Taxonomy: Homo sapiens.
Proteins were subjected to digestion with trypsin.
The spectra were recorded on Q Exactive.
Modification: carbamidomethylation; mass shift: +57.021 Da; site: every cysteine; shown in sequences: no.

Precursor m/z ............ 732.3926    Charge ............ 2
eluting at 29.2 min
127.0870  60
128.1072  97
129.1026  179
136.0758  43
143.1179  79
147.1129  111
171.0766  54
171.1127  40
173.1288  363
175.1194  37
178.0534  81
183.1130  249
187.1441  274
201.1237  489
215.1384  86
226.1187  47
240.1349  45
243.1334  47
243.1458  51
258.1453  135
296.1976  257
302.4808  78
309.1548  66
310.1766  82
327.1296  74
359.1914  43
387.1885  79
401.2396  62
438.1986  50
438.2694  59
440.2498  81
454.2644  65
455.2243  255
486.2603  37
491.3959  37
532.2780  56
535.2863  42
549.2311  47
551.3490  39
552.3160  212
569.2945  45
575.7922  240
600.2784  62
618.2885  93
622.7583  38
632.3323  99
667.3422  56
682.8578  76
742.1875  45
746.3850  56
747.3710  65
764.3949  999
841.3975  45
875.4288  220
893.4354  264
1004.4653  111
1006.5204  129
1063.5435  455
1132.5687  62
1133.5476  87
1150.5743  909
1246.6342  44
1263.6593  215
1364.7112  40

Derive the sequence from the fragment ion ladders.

Precursor m/z 732.3926 at 2+ works out to 1462.771 Da neutral mass.

y fragments, read from the C-terminus, starting with one water and one proton (19.018):
y1 147.1129: +128.0951 = K
y2 310.1766: +163.0637 = Y
y3 438.2694: +128.0928 = K
y4 552.3160: +114.0466 = N
y5 667.3422: +115.0262 = D
y6 764.3949: +97.0527 = P
y7 893.4354: +129.0405 = E
y8 1006.5204: +113.0850 = L/I
y9 1063.5435: +57.0231 = G
y10 1150.5743: +87.0308 = S
y11 1263.6593: +113.0850 = L/I
y12 1364.7112: +101.0519 = T
Delta mass, final y ion to intact peptide (MH+): 99.07 = V

In the b series, reading runs from the N-terminus and begins at a proton (1.007):
b2 201.1237: +200.1164 = maybe L/I + S, or T + V; order not shown
b4 401.2396: +200.1159 = maybe L/I + S, or T + V; order not shown

The peptide comes out as VTISGLEPDNKYK, calculated mass 1462.767 Da. The ladders do not distinguish L from I.

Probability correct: 99%
Peaks accounted for:
y1 147.1129
y2 310.1766
y3 438.2694
y4 552.3160
y5 667.3422
y6 764.3949
y7 893.4354
y8 1006.5204
y9 1063.5435
y9++ 532.2780
y10 1150.5743
y10++ 575.7922
y11 1263.6593
y11++ 632.3323
y12 1364.7112
y12++ 682.8578
b2 201.1237
b4 401.2396
y1-H2O 129.1026
y4-NH3 535.2863
y6-H2O 746.3850
y6-NH3 747.3710
y7-H2O 875.4288
y10-H2O 1132.5687
y10-NH3 1133.5476
y11-NH3 1246.6342
b2-H2O 183.1130
b3-H2O 296.1976
b5-H2O 440.2498
b11-NH3++ 569.2945
a2 173.1288
internal-GL-CO 143.1179
internal-GL 171.1127
internal-TI-CO 187.1441
internal-TI 215.1384
internal-ISG-H2O 240.1349
internal-LE 243.1334
internal-NK 243.1458
internal-ISG 258.1453
internal-PDN 327.1296
internal-TISG 359.1914
internal-SGLE 387.1885
internal-PDNK 455.2243
internal-PDNKY 618.2885
Y immonium 136.0758